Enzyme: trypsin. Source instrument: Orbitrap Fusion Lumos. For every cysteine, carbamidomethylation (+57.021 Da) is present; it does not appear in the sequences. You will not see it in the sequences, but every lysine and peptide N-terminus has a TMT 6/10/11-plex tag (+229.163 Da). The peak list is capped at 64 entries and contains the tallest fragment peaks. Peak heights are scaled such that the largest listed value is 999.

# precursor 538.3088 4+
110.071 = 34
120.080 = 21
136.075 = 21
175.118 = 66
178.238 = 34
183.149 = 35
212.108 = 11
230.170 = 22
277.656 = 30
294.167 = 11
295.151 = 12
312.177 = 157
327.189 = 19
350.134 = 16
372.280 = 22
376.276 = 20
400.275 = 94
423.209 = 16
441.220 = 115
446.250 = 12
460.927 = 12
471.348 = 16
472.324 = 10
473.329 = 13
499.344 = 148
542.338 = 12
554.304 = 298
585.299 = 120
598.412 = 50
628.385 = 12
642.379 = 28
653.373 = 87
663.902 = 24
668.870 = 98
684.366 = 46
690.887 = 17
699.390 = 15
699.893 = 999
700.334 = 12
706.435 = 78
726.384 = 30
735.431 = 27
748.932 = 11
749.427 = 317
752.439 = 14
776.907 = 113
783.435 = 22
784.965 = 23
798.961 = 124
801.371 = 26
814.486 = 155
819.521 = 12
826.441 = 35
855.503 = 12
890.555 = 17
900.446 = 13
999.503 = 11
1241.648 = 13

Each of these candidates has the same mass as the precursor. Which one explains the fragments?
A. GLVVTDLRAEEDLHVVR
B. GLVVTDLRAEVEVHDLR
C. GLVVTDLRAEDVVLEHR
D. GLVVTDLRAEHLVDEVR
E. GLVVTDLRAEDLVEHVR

Choice C (GLVVTDLRAEDVVLEHR). Tally of matched b and y ions: 12 for A, 12 for B, 23 for C, 12 for D and 14 for E.

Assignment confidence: confident, 99%
Peak labels: 110.071 [imm H]; 175.118 [y1]; 212.108 [y3-H2O²⁺]; 230.170 [tag ion]; 277.656 [y4²⁺]; 294.167 [y2-H2O]; 295.151 [y2-NH3]; 312.177 [y2]; 327.189 [y5²⁺]; 372.280 [a2]; 400.275 [b2]; 423.209 [y3-H2O]; 441.220 [y3]; 446.250 [y11³⁺]; 471.348 [a3]; 499.344 [b3]; 542.338 [b8²⁺]; 554.304 [y4]; 598.412 [b4]; 642.379 [b10²⁺]; 653.373 [y5]; 668.870 [y11²⁺]; 690.887 [b11-H2O²⁺]; 699.893 [b11²⁺]; 726.384 [y12²⁺]; 749.427 [b12²⁺]; 752.439 [y6]; 776.907 [y13²⁺]; 798.961 [b13²⁺]; 814.486 [b6]; 826.441 [y14²⁺]; 855.503 [b14²⁺]